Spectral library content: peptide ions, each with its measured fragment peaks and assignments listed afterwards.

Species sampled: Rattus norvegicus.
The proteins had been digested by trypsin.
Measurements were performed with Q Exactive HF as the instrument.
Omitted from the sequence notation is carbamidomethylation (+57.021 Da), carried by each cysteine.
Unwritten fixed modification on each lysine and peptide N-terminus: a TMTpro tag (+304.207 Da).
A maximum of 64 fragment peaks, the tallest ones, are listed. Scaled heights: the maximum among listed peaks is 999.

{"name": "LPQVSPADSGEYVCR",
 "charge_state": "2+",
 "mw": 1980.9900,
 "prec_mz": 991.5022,
 "mz": [138.055, 144.065, 168.065, 175.119, 186.076, 204.087, 226.118, 230.170, 233.180, 274.092, 304.230, 305.214, 318.123, 325.187, 366.139, 390.303, 404.283, 412.219, 417.295, 418.298, 451.320, 517.367, 597.281, 615.413, 616.435, 643.410, 687.472, 695.336, 714.484, 742.478, 782.856, 783.346, 811.499, 829.510, 870.377, 982.496, 985.404, 1056.443, 1112.627, 1136.469, 1153.494, 1240.526, 1339.595, 1360.692, 1377.718, 1385.722, 1450.629, 1467.653, 1546.695, 1547.682, 1564.706, 1580.796, 1677.790, 1749.825, 1752.830, 1803.836, 1807.853, 1820.859, 1824.872, 1850.867, 1964.970, 1980.995, 2064.181, 2267.262],
 "I": [296, 26, 98, 43, 61, 201, 61, 39, 20, 39, 31, 159, 19, 27, 48, 260, 23, 20, 30, 704, 21, 29, 71, 16, 39, 74, 80, 18, 23, 78, 30, 29, 13, 71, 476, 14, 31, 17, 37, 19, 225, 243, 115, 17, 22, 18, 17, 26, 24, 37, 999, 34, 28, 18, 25, 26, 56, 272, 334, 19, 22, 711, 15, 37],
 "label": ["", "", "", "y1", "", "", "PQ internal", "", "", "", "", "cleaved tag", "y2-NH3", "PQV internal", "", "a1", "", "PQVS internal", "", "b1", "", "", "y4", "a3", "", "b3", "", "", "a4", "b4", "y14++", "y6", "b5-H2O", "b5", "y7", "precursor-H2O++", "y8", "y9", "b8", "y10-NH3", "y10", "y11", "y12", "", "", "b11", "y13-NH3", "y13", "y14-H2O", "y14-NH3", "y14", "", "", "", "", "", "", "", "", "", "", "", "", ""]}
Conf.: confident

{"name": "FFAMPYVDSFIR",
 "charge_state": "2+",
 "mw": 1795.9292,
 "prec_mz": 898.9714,
 "mz": [110.071, 120.081, 136.076, 158.092, 175.119, 230.170, 233.128, 233.180, 261.123, 271.176, 305.215, 326.171, 360.192, 418.298, 424.288, 435.271, 449.745, 451.320, 452.283, 458.309, 475.219, 504.293, 522.303, 531.382, 571.356, 590.347, 599.352, 620.305, 637.331, 642.394, 670.389, 681.325, 691.309, 709.318, 716.463, 764.448, 773.435, 801.429, 856.525, 865.498, 882.504, 979.489, 996.515, 1017.555, 1061.545, 1127.556, 1157.613, 1160.614, 1175.624, 1198.593, 1275.641, 1345.661, 1492.730, 1549.756, 1564.764, 1567.774, 1618.778, 1622.792, 1635.799, 1639.812, 1663.795, 1666.805, 1778.924, 1796.934],
 "I": [20, 74, 49, 24, 169, 57, 24, 30, 32, 36, 67, 23, 22, 23, 79, 17, 16, 50, 163, 111, 63, 15, 490, 17, 27, 47, 102, 18, 32, 25, 225, 15, 16, 20, 24, 51, 35, 276, 287, 15, 285, 40, 245, 18, 48, 97, 24, 18, 19, 124, 41, 194, 78, 15, 47, 69, 73, 132, 748, 999, 17, 75, 19, 634],
 "label": ["", "immonium F", "immonium Y", "y1-NH3", "y1", "", "", "", "", "y2-NH3", "cleaved tag", "", "y6-NH3++", "", "a1", "y3", "", "", "b1", "", "PYVD internal", "y4-H2O", "y4", "", "a2", "", "b2", "y5-NH3", "y5", "a3", "b3", "", "", "PYVDSF internal", "", "", "a4", "b4", "", "", "", "y8-NH3", "y8", "", "b6", "y9", "", "b7", "", "y10", "b8", "y11", "", "", "", "", "", "", "", "", "", "", "", "precursor"]}
Conf.: confident